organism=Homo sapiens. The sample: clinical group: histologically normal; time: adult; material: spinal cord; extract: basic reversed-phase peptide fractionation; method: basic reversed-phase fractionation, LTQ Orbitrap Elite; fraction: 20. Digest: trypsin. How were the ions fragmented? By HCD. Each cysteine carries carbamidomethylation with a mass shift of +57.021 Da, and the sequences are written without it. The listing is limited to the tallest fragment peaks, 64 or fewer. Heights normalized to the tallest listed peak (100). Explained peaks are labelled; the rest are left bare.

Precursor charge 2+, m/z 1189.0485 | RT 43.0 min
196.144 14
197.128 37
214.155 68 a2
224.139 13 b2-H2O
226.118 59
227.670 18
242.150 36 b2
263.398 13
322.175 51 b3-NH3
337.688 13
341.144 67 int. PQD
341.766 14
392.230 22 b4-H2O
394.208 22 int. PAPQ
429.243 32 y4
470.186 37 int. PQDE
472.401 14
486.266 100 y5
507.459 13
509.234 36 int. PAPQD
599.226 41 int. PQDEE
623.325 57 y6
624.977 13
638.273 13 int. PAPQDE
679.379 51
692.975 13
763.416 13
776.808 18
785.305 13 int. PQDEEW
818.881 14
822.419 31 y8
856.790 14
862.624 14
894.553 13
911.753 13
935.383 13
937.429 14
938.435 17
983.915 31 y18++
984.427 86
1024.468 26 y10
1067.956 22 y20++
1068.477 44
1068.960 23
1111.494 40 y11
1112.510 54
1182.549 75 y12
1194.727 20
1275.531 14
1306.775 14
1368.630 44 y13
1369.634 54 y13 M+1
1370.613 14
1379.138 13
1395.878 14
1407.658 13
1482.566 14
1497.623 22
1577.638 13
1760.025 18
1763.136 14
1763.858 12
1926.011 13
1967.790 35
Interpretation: QLPAPQDEEWASSDAQHGPQGK with an M+1 precursor, good, 90%
Chemical formula: C101H150N30O37; Monoisotopic mass: 2375.0778 Da; Matched intensity: 52%; Neutral mass: 2376.082 Da (M+1 peak); Order taken from the database: Q1-L2, P3-A4, P5-E9, S13-D14, A15-Q16, P19-K22